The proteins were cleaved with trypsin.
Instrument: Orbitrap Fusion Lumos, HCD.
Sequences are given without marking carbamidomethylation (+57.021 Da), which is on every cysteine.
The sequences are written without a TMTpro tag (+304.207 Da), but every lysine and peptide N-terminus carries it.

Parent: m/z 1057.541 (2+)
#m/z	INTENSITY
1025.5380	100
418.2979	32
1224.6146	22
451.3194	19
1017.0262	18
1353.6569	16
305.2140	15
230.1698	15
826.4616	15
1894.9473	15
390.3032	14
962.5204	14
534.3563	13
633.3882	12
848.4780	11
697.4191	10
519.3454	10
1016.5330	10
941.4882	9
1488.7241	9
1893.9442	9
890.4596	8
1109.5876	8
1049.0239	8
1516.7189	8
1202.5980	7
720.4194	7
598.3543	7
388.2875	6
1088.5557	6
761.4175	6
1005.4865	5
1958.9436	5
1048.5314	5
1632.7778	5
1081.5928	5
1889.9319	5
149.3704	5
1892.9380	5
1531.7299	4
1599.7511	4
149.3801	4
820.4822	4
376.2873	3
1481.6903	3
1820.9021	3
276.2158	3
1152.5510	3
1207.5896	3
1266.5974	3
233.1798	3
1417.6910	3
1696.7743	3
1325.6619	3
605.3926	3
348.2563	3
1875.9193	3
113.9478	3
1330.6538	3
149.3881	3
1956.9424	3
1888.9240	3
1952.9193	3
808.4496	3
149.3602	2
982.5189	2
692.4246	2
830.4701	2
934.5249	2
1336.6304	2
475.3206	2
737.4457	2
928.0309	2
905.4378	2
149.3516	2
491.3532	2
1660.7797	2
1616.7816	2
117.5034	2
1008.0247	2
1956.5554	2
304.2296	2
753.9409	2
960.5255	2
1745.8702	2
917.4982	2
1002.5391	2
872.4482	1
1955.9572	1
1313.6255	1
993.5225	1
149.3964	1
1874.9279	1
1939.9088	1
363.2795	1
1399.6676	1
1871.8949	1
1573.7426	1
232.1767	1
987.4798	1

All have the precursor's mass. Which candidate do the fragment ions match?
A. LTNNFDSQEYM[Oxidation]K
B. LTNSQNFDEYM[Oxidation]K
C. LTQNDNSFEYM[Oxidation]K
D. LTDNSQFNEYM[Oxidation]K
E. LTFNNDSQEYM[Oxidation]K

Answer: B
Matched b and y ions stand at 12 for A, 19 for B, 10 for C, 10 for D and 10 for E.

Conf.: 0.99
Assigned peaks: 451.3194 = y1; 598.3543 = y2; 761.4175 = y3; 890.4596 = y4; 1005.4865 = y5; 1152.5510 = y6; 1266.5974 = y7; 1481.6903 = y9; 1696.7743 = y11; 418.2979 = b1; 519.3454 = b2; 633.3882 = b3; 720.4194 = b4; 848.4780 = b5; 962.5204 = b6; 1109.5876 = b7; 1224.6146 = b8; 1353.6569 = b9; 1516.7189 = b10; 534.3563 = y2-CH4SO; 697.4191 = y3-CH4SO; 826.4616 = y4-CH4SO; 872.4482 = y4-H2O; 941.4882 = y5-CH4SO; 987.4798 = y5-H2O; 1088.5557 = y6-CH4SO; 1202.5980 = y7-CH4SO; 1330.6538 = y8-CH4SO; 1417.6910 = y9-CH4SO; 1531.7299 = y10-CH4SO; 1632.7778 = y11-CH4SO; 830.4701 = b5-H2O; 1207.5896 = b8-NH3; 1336.6304 = b9-NH3; 1599.7511 = b11-CH4SO; 390.3032 = a1; 491.3532 = a2; 605.3926 = a3; 692.4246 = a4; 820.4822 = a5; 934.5249 = a6; 1081.5928 = a7; 1325.6619 = a9; 1488.7241 = a10; 1025.5380 = precursor-CH4SO^2+; 1048.5314 = precursor-H2O^2+; 1049.0239 = precursor-NH3^2+; 305.2140 = cleaved tag